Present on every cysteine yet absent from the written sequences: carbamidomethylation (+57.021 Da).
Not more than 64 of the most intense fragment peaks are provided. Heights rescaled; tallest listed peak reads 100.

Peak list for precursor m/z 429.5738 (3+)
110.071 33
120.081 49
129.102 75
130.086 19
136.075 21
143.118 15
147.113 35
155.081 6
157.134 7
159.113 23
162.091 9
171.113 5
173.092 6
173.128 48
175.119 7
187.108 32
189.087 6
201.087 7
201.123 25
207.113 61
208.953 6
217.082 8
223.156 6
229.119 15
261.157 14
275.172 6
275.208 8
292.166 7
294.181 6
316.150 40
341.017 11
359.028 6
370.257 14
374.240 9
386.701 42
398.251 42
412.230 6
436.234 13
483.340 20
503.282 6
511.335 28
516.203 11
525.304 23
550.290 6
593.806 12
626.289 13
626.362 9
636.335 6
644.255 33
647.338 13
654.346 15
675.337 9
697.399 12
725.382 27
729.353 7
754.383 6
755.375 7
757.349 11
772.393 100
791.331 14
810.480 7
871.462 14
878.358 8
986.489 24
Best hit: RLGALEGSEINK
Probability: 0.99
Not ruled out: n/a
Mods: none
Monoisotopic mass: 1285.6990 Da
Error: +0.4 ppm
Explained intensity: 25%
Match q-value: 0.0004
Measured neutral mass: 1285.700 Da
Residues the ladder does not order: R1-A4
Peak annotations: 147.11 is y1, 261.16 is y2, 374.24 is y3, 503.28 is y4, 647.34 is y6, 398.25 is b4, 511.34 is b5, 697.40 is b7, 129.10 is y1-H2O, 130.09 is y1-NH3, 436.23 is y8-H2O(2+), 370.26 is a4, 483.34 is a5

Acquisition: Cleavage enzyme: trypsin. How were the spectra acquired? On Orbitrap Exploris 480, using HCD.